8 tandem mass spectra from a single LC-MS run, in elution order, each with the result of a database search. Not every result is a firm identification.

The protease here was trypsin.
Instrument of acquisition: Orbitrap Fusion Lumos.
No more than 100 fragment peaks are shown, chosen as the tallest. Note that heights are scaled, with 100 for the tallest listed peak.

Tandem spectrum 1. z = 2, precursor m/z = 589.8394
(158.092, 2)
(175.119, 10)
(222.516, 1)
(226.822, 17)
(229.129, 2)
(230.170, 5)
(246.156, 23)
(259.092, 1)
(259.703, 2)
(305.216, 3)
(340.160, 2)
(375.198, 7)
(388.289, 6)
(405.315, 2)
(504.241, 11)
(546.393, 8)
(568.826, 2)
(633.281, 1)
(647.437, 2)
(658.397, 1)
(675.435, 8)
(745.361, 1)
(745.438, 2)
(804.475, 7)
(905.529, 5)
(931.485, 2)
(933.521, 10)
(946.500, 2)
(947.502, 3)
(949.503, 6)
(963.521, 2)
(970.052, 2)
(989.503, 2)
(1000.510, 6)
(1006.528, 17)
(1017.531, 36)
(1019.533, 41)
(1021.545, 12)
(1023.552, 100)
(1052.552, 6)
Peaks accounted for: 175.12 is y1 +R | 246.16 is y2 +A | 375.20 is y3 +E | 504.24 is y4 +E | 633.28 is y5 +E | 546.39 is b2 +K(tmtpro)L | 675.44 is b3 +E | 804.48 is b4 +E | 933.52 is b5 +E | 158.09 is y1-17 | 229.13 is y2-17 | 405.32 is a1 | 647.44 is a3 | 905.53 is a5 | 305.22 is whole tag
Assignment: K(tmtpro)LEEEAR
How sure: 0.60
Alternative assignments: (tmtpro)-KLEEEAR [0.25]

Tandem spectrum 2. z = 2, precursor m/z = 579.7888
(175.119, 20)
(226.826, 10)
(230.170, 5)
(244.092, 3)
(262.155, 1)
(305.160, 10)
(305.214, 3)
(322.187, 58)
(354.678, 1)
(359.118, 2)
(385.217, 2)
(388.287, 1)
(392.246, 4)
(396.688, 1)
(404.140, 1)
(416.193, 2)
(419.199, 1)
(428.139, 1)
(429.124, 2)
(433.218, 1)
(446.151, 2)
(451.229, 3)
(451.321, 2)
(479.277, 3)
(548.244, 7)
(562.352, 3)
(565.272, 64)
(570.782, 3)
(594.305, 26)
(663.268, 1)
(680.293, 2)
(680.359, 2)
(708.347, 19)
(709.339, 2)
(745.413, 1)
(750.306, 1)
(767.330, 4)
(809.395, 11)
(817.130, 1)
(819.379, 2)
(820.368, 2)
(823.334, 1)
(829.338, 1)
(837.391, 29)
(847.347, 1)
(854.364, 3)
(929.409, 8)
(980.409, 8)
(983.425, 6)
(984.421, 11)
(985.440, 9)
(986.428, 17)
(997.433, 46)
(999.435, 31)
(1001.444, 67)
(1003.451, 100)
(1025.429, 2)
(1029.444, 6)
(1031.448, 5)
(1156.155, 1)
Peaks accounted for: 175.12 is y1 +R | 322.19 is y2 +F | 451.23 is y3 +Q(deam) | 565.27 is y4 +N | 680.29 is y5 +D | 767.33 is y6 +S | 392.25 is b1 +(tmtpro)-S | 479.28 is b2 +S | 594.31 is b3 +D | 708.35 is b4 +N | 837.39 is b5 +Q(deam) | 305.16 is y2-17 | 433.22 is y3-18 | 548.24 is y4-17 | 663.27 is y5-17 | 750.31 is y6-17 | 819.38 is b5-18 | 820.37 is b5-17 | 809.40 is a5 | 570.78 is precursor-18^2+ | 244.09 is int. NQ(deam) | 359.12 is int. DNQ(deam) | 446.15 is int. SDNQ(deam) | 305.21 is whole tag
Assignment: (tmtpro)-SSDNQ(deam)FR
How sure: 0.99
Alternative assignments: none close
Precursor error: -0.6 ppm | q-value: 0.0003

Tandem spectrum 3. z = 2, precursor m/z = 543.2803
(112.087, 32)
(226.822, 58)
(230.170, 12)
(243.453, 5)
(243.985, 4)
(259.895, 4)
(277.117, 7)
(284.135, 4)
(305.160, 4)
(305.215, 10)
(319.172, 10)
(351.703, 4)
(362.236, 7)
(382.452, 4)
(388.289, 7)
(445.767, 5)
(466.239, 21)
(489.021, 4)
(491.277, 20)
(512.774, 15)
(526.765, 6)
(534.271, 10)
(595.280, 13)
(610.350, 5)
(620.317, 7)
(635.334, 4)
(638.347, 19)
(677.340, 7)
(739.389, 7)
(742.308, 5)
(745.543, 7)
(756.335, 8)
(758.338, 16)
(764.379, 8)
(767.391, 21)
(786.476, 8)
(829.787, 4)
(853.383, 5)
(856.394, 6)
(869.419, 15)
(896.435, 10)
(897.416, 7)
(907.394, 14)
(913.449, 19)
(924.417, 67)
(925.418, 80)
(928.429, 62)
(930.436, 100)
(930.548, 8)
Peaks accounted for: 466.24 is y4 | 595.28 is y5 +E | 362.24 is b1 +(tmtpro)-G | 491.28 is b2 +Q(deam) | 620.32 is b3 +E | 677.34 is b4 +G | 764.38 is b5 +S | 305.16 is y2-17 | 534.27 is precursor-18^2+ | 112.09 is R-17 immonium | 305.22 is whole tag
Assignment: (tmtpro)-GQ(deam)EGSFR
How sure: 0.80
Alternative assignments: none close

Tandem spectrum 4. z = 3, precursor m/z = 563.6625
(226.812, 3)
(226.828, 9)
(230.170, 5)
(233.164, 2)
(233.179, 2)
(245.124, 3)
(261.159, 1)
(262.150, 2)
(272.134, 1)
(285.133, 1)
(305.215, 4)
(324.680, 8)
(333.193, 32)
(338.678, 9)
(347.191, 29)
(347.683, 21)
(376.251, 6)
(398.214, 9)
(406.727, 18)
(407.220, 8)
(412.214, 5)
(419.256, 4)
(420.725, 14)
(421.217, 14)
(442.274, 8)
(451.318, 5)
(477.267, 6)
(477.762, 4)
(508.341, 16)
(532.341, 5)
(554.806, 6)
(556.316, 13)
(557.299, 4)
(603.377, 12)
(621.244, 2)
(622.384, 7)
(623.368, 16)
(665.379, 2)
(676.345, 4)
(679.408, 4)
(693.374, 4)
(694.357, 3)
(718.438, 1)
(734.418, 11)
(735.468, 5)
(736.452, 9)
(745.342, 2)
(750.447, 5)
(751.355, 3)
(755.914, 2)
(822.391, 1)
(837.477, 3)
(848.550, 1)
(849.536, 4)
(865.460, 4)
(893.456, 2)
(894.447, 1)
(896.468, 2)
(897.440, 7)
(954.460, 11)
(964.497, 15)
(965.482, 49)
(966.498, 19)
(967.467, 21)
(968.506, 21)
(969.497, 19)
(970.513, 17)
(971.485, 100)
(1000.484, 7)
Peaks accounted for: 451.32 is y1 +K(tmtpro) | 508.34 is y2 +G | 623.37 is y3 +N(deam) | 736.45 is y4 +L | 849.54 is y5 +L | 442.27 is b1 +(tmtpro)-H | 556.32 is b2 +N | 693.37 is b3 +H | 347.19 is b3^2+ | 420.73 is b4^2+ +F | 477.27 is b5^2+ +L | 718.44 is y4-18 | 676.35 is b3-17 | 338.68 is b3-17^2+ | 412.21 is b4-17^2+ | 665.38 is a3 | 305.22 is whole tag
Assignment: (tmtpro)-HNHFLLN(deam)GK(tmtpro)
How sure: 0.95
Alternative assignments: none close
Precursor error: +0.1 ppm | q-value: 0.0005

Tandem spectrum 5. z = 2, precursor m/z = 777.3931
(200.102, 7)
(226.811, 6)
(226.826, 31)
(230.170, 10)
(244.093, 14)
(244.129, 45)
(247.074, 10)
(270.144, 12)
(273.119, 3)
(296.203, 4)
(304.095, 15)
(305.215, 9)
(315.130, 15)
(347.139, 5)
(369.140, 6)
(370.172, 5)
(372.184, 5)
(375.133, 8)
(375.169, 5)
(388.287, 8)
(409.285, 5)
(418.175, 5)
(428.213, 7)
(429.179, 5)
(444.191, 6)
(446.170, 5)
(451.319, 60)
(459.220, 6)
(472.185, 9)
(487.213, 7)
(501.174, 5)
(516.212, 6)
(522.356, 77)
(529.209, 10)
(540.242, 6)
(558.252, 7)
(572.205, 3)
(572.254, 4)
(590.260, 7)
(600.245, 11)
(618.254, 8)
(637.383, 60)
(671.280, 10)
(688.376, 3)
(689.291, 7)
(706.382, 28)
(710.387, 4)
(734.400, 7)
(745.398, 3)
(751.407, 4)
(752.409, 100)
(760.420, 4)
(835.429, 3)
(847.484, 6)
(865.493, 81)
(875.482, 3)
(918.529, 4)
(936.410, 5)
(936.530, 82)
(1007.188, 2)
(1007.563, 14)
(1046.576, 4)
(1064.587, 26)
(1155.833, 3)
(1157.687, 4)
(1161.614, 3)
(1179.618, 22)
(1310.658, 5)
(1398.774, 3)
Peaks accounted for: 451.32 is y1 +K(tmtpro) | 522.36 is y2 +A | 637.38 is y3 +D | 752.41 is y4 +D | 865.49 is y5 +L | 936.53 is y6 +A | 1007.56 is y7 +A | 1064.59 is y8 +G | 1179.62 is y9 +D | 1310.66 is y10 +M | 244.13 is b3 +SGV | 375.17 is b4 +M | 618.25 is b7 +DGA | 689.29 is b8 +A | 734.40 is y4-18 | 847.48 is y5-18 | 1046.58 is y8-18 | 1161.61 is y9-18 | 472.19 is b5-18 | 529.21 is b6-18 | 600.25 is b7-18 | 671.28 is b8-18 | 590.26 is a7 | 200.10 is int. GAA | 244.09 is int. DGA | 247.07 is int. MD | 304.10 is int. MDG | 315.13 is int. DGAA | 375.13 is int. MDGA | 305.22 is whole tag
Assignment: SGVMDGAALDDAK(tmtpro)
How sure: 0.99
Alternative assignments: none close
Precursor error: -0.7 ppm | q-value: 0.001

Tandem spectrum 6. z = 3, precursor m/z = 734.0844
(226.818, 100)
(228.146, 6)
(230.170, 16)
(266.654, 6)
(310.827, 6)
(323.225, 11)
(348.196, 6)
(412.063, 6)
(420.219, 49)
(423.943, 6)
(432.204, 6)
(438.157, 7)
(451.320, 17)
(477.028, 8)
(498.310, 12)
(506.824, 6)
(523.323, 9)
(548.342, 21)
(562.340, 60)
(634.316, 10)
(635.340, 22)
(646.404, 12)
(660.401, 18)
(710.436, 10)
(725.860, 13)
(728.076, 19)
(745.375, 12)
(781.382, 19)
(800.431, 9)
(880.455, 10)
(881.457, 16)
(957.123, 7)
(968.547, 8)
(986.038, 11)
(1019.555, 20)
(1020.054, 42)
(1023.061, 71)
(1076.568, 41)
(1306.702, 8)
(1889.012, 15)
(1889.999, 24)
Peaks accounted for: 420.22 is y4 | 634.32 is y6 +VD | 781.38 is y7 +F | 880.46 is y8 +V | 1076.57 is y10 +PV | 498.31 is b4^2+ | 562.34 is b5^2+ +Q | 660.40 is b7^2+ +PV | 728.08 is precursor-17^3+ | 881.46 is y8 iso1
Assignment: (tmtpro)-GK(tmtpro)SNQPVVFVDSTGR selected as M+1
How sure: 0.90
Alternative assignments: none close
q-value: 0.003

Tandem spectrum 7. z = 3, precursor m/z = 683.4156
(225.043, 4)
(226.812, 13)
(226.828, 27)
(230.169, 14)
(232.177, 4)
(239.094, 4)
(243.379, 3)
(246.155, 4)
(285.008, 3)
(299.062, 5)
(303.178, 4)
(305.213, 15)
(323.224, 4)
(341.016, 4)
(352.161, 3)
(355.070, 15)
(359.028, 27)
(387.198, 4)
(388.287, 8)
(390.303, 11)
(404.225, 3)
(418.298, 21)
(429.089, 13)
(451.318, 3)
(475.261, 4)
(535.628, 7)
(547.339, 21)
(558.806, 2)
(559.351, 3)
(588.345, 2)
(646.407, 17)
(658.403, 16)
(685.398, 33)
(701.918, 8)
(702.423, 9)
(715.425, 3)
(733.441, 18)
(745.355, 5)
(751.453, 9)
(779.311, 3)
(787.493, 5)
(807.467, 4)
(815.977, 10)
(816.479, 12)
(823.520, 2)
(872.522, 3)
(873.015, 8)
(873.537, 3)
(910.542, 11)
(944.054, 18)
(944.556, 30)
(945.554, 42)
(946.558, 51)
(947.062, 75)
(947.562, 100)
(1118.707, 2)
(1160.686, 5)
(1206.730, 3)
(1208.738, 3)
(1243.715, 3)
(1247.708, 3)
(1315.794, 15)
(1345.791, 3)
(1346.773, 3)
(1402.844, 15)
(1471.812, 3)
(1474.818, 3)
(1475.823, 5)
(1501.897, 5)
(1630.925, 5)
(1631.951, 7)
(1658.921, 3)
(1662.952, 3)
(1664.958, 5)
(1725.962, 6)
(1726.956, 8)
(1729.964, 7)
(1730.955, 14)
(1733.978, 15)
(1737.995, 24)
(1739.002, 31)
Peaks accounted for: 303.18 is y2 +QR | 404.23 is y3 +T | 475.26 is y4 +A | 588.35 is y5 +L | 685.40 is y6 +P | 559.35 is y7^2+ +K(tmtpro) | 1315.79 is y9 +PT | 658.40 is y9^2+ | 1402.84 is y10 +S | 701.92 is y10^2+ | 1501.90 is y11 +V | 751.45 is y11^2+ | 1630.93 is y12 +Q(deam) | 815.98 is y12^2+ | 418.30 is b1 +(tmtpro)-I | 547.34 is b2 +Q(deam) | 646.41 is b3 +V | 733.44 is b4 +S | 787.49 is b9^2+ | 873.54 is b11^2+ +AT | 387.20 is y3-17 | 807.47 is y12-17^2+ | 715.43 is b4-18 | 390.30 is a1 | 305.21 is whole tag | 702.42 is y10^2+ iso1 | 816.48 is y12^2+ iso1
Assignment: (tmtpro)-IQ(deam)VSPTK(tmtpro)PLATQR
How sure: 0.99
Alternative assignments: none close
Precursor error: -1.8 ppm | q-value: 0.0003

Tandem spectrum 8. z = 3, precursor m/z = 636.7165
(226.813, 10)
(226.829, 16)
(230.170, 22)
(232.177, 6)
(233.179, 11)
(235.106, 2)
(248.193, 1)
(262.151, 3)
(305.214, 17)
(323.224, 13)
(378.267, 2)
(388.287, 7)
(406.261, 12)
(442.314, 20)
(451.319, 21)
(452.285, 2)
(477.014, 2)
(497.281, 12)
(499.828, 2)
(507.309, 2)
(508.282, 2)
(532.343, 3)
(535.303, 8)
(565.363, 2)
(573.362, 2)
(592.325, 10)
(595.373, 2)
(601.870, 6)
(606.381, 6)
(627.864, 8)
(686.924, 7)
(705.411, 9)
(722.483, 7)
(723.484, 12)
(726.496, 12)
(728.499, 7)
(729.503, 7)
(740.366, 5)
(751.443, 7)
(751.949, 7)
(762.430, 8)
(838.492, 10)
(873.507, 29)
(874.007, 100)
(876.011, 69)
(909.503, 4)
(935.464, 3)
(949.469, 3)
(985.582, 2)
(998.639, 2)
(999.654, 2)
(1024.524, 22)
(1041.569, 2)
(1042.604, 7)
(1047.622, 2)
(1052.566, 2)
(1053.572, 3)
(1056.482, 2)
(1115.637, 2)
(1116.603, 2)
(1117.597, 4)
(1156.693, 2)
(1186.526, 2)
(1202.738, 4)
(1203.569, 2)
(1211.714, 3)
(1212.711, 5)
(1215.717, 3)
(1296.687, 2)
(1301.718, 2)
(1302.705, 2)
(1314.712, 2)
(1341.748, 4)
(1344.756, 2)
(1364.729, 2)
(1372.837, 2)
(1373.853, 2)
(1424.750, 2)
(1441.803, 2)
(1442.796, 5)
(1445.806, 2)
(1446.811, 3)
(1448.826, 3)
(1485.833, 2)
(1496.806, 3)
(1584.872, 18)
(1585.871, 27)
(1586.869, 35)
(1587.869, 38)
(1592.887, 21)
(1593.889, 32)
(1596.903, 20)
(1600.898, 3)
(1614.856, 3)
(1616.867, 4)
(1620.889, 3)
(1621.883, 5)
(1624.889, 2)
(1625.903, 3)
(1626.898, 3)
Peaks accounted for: 451.32 is y1 +K(tmtpro) | 442.31 is y2^2+ +K(tmtpro) | 998.64 is y3 +D | 499.83 is y3^2+ | 573.36 is y4^2+ +F | 1202.74 is y5 +G | 601.87 is y5^2+ | 1372.84 is y7 +GL | 686.92 is y7^2+ | 751.44 is y8^2+ +E | 406.26 is b1 +(tmtpro)-T | 535.30 is b2 +E | 592.33 is b3 +G | 705.41 is b4 +L | 762.43 is b5 +G | 909.50 is b6 +F | 1024.52 is b7 +D | 378.27 is a1 | 507.31 is a2 | 305.21 is whole tag | 751.95 is y8^2+ iso1
Assignment: (tmtpro)-TEGLGFDK(tmtpro)K(tmtpro) selected as M+1
How sure: 0.99
Alternative assignments: none close
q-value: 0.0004